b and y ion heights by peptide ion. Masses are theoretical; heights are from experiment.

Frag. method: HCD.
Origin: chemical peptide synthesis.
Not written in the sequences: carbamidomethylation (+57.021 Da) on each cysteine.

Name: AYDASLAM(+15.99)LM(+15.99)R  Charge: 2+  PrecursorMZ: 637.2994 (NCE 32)
(175.119,12) y1+
(235.108,53) b2+
(322.154,9) y2+
(327.159,2) y5++
(350.135,100) b3+
(383.701,2) y6++
(421.172,8) b4+
(427.217,2) y7++
(435.238,10) y3+
(462.736,1) y8++
(508.204,4) b5+
(520.249,1) y9++
(582.274,18) y4+
(601.781,1) y10++
(621.288,1) b6+
(653.311,50) y5+
(692.325,1) b7+
(766.395,22) y6+
(839.360,1) b8+
(853.427,31) y7+
(924.464,16) y8+
(1039.491,25) y9+
(1202.554,1) y10+

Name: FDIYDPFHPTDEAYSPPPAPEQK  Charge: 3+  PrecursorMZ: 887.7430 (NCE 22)
(147.113,2) y1+
(263.103,12) b2+
(275.171,1) y2+
(376.187,11) b3+
(383.708,6) y7++
(432.235,100) y8++
(475.751,23) y9++
(501.267,9) y4+
(539.250,3) b4+
(557.282,2) y10++
(654.277,8) b5+
(669.357,7) y6+
(766.409,29) y7+
(774.836,11) b13++
(813.886,3) y15++
(856.367,9) b14++
(863.462,67) y8+
(882.415,31) y16++
(899.883,21) b15++
(948.410,5) b16++
(950.494,27) y9+
(1004.476,12) y18++
(1035.457,2) b8+
(1061.990,9) y19++
(1080.981,4) b19++
(1113.557,5) y10+
(1194.029,5) b21++
(1200.063,2) y21++
(1258.058,5) b22++
(1548.664,4) b13+
(1711.728,2) b14+
(1798.760,7) b15+

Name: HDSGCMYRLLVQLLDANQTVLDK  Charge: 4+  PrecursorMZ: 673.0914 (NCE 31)
(147.113,6) y1+
(253.093,10) b2+
(262.140,9) y2+
(375.224,9) y3+
(474.292,5) y4+
(487.564,3) b12+++
(504.195,2) b8++
(525.259,3) b13+++
(560.737,7) b9++
(575.340,11) y5+
(617.279,26) b10++
(666.813,46) b11++
(703.398,6) y6+
(705.675,4) b18+++
(730.842,100) b12++
(787.384,43) b13++
(817.441,12) y7+
(843.926,4) b14++
(888.479,11) y8+
(901.440,7) b15++
(1003.505,36) y9+
(1332.619,3) b11+

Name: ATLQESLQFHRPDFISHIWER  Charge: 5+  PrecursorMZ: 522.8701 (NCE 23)
(173.092,82) b2+
(175.119,3) y1+
(286.176,2) b3+
(302.166,13) y4++
(304.162,1) y2+
(363.194,1) y8+++
(370.696,2) y5++
(414.235,5) b4+
(433.888,2) y10+++
(485.921,2) y11+++
(490.241,20) y3+
(508.592,1) b13+++
(531.608,17) y12+++
(543.277,3) b5+
(544.288,7) y8++
(578.293,100) b10++
(580.630,33) y13+++
(601.801,21) y9++
(603.325,9) y4+
(623.317,21) y14+++
(624.320,6) b16+++
(630.309,4) b6+
(650.328,5) y10++
(661.011,9) y15+++
(670.006,3) b17+++
(690.022,19) y16+++
(728.378,4) y11++
(733.036,49) y17+++
(775.722,16) y18+++
(827.416,1) y6+

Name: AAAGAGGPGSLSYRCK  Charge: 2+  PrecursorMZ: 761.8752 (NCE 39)
(136.074,9) Imm-Y
(143.081,61) b2+
(147.113,15) y1+
(214.119,14) b3+
(271.140,51) b4+
(307.143,19) y2+
(342.177,4) b5+
(463.245,12) y3+
(485.742,4) y8++
(534.269,41) y9++
(562.779,18) y10++
(591.290,12) y11++
(610.294,4) b9+
(626.308,23) y4+
(626.809,4) y12++
(655.320,5) y13++
(690.838,5) y14++
(697.326,4) b10+
(713.340,61) y5+
(726.357,3) y15++
(826.424,39) y6+
(913.456,36) y7+
(970.477,45) y8+
(1067.530,86) y9+
(1124.552,55) y10+
(1181.573,100) y11+
(1252.610,21) y12+
(1309.632,24) y13+
(1380.669,12) y14+

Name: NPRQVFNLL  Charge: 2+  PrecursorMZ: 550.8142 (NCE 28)
(132.102,9) y1+
(212.103,1) b2+
(245.186,23) y2+
(248.635,1) b4++
(298.169,5) b5++
(359.229,3) y3+
(368.204,3) b3+
(371.703,17) b6++
(428.725,58) b7++
(485.267,34) b8++
(493.793,1) y8++
(496.263,7) b4+
(506.297,2) y4+
(595.331,41) b5+
(742.399,42) b6+
(856.442,100) b7+
(889.525,2) y7+
(969.526,17) b8+
(986.578,1) y8+

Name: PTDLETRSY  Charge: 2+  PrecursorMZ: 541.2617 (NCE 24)
(182.081,3) y1+
(199.108,40) b2+
(269.113,8) y2+
(314.135,26) b3+
(407.209,6) b7++
(425.214,3) y3+
(427.219,12) b4+
(450.725,10) b8++
(492.735,4) y8++
(526.262,26) y4+
(556.261,12) b5+
(655.305,36) y5+
(657.309,3) b6+
(768.389,26) y6+
(813.410,4) b7+
(883.416,100) y7+
(984.463,69) y8+

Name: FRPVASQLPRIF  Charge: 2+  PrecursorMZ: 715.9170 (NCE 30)
(166.086,13) y1+
(279.170,3) y2+
(304.177,65) b2+
(500.298,3) b4+
(532.324,11) y4+
(564.332,24) y10++
(571.335,3) b5+
(576.835,48) b10++
(633.378,14) b11++
(642.383,47) y11++
(645.408,5) y5+
(860.499,9) y7+
(899.510,22) b8+
(931.536,12) y8+
(1127.657,100) y10+

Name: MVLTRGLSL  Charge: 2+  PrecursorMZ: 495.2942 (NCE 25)
(132.102,5) y1+
(219.134,14) y2+
(231.116,37) b2+
(332.218,1) y3+
(344.200,3) b3+
(380.240,5) y7++
(386.231,1) b7++
(389.239,1) y4+
(429.747,3) b8++
(445.248,1) b4+
(545.341,3) y5+
(601.349,2) b5+
(646.388,21) y6+
(658.370,1) b6+
(759.472,100) y7+
(771.455,17) b7+
(858.541,18) y8+

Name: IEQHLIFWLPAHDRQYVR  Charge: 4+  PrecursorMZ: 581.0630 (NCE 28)
(175.119,2) y1+
(243.134,1) b2+
(311.171,1) b5++
(361.209,2) y5++
(381.200,16) y9+++
(418.895,2) y10+++
(441.248,1) b7++
(487.252,2) y7++
(508.251,2) b4+
(522.770,3) y8++
(529.944,1) y12+++
(534.281,5) b13+++
(534.287,5) b8++
(565.309,1) y4+
(571.297,100) y9++
(590.829,1) b9++
(621.336,6) b5+
(627.839,14) y10++
(651.020,2) y15+++
(693.706,1) y16+++
(716.378,1) b17+++
(720.878,14) y11++
(734.420,7) b6+
(736.720,5) y17+++
(794.413,11) y12++
(850.955,4) y13++
(881.488,8) b7+
(907.497,3) y14++
(1067.567,9) b8+
(1180.651,1) b9+

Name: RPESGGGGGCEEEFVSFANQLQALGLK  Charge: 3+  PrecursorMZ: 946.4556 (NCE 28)
(147.113,20) y1+
(254.161,7) b2+
(260.197,11) y2+
(317.218,76) y3+
(378.175,2) b9++
(383.204,6) b3+
(430.302,24) y4+
(458.191,4) b10++
(470.236,3) b4+
(492.795,4) y9++
(501.340,41) y5+
(522.712,13) b11++
(527.257,4) b5+
(528.314,2) y10++
(584.279,5) b6+
(587.233,36) b12++
(601.848,7) y11++
(629.398,32) y6+
(641.300,5) b7+
(645.364,5) y12++
(651.754,100) b13++
(694.898,4) y13++
(698.322,4) b8+
(725.289,87) b14++
(742.482,35) y7+
(755.343,7) b9+
(768.433,2) y14++
(774.823,47) b15++
(818.339,25) b16++
(870.541,15) y8+
(891.873,7) b17++
(915.374,12) b10+
(927.392,10) b18++
(984.584,61) y9+
(1044.416,15) b11+
(1048.442,12) b20++
(1055.621,57) y10+
(1104.984,6) b21++
(1169.014,3) b22++
(1173.459,11) b12+
(1202.689,32) y11+
(1204.532,7) b23++
(1261.074,3) b24++
(1289.721,76) y12+
(1302.501,32) b13+
(1388.790,18) y13+
(1449.570,20) b14+
(1535.858,6) y14+
(1548.638,20) b15+
(1635.670,4) b16+
(1664.901,2) y15+
(1853.776,3) b18+